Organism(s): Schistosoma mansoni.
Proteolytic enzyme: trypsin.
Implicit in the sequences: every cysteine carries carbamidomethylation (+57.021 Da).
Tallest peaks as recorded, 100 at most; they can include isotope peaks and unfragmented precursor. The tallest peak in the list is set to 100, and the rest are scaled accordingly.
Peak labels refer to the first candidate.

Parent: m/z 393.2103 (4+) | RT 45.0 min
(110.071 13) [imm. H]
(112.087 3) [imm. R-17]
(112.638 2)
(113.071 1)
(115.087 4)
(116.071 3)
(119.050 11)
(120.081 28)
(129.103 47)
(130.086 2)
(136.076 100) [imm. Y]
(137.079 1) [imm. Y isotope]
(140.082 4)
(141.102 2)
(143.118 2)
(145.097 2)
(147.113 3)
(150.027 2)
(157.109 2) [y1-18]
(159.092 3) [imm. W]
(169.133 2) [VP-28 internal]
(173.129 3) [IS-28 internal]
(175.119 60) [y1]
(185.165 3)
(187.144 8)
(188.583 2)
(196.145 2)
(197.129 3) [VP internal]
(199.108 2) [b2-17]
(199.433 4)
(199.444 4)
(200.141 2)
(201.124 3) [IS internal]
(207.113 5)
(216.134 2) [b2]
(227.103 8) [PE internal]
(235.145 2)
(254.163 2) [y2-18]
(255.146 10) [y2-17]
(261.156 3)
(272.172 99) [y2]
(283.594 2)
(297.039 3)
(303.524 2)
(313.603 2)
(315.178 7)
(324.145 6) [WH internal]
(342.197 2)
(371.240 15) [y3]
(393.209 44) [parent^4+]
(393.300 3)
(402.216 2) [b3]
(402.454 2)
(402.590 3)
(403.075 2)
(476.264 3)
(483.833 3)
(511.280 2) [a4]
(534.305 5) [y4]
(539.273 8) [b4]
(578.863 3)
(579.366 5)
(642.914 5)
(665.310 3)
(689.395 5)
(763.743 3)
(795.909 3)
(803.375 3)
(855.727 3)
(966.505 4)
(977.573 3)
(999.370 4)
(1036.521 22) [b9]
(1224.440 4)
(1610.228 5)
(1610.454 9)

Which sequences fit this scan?
SKWHPEISAYVPR (confidence 0.99)

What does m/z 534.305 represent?
m/z 534.305 corresponds to y4, i.e. the last 4 residues (YVPR), charge 1+.

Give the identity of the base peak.
You are looking at imm. Y at m/z 136.076, which corresponds to the immonium ion of tyrosine.

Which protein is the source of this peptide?
Rac GTPase (Rac, Q8I898), residues 95 to 107.